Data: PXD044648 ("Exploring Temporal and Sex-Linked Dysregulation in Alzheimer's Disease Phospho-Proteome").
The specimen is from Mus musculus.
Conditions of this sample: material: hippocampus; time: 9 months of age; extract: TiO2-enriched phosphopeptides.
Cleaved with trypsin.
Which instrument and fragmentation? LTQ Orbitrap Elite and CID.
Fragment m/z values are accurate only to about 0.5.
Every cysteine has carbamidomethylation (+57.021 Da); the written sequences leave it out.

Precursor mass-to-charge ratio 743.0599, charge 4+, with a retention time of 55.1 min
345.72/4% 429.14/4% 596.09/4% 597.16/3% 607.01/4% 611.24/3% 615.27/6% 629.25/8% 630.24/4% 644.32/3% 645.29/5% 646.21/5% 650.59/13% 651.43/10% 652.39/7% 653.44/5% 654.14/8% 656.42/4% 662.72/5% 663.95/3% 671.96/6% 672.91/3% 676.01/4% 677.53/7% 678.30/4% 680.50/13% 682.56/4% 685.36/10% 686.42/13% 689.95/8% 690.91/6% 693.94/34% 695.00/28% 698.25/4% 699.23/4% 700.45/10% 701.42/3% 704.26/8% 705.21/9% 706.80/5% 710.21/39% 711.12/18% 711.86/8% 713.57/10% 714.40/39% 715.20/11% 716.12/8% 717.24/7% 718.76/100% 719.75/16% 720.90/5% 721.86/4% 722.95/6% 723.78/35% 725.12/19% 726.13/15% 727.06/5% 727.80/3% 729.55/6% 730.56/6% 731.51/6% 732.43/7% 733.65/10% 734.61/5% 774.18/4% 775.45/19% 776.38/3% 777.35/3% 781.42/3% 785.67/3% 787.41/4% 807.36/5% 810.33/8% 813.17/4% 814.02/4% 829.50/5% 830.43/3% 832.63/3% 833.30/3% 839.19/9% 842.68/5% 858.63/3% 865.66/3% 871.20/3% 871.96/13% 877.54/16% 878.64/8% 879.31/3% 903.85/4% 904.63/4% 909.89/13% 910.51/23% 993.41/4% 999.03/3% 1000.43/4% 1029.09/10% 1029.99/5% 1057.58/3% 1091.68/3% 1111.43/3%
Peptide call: LQDS(ph)SDPDTGSEEEVSSRLS(ph)PPHSPR - 0.35; LQDSS(ph)DPDTGSEEEVSSRLS(ph)PPHSPR - 0.20; LQDSSDPDT(ph)GSEEEVSSRLS(ph)PPHSPR - 0.10; LQDSSDPDTGS(ph)EEEVSSRLS(ph)PPHSPR - 0.05
Measured neutral mass: 2968.210 Da
What each peak is (top candidate):
611.24: b5
700.45: y12²⁺
718.76: prec-H3PO4⁴⁺
871.96: y23³⁺
1091.68: b20-H3PO4²⁺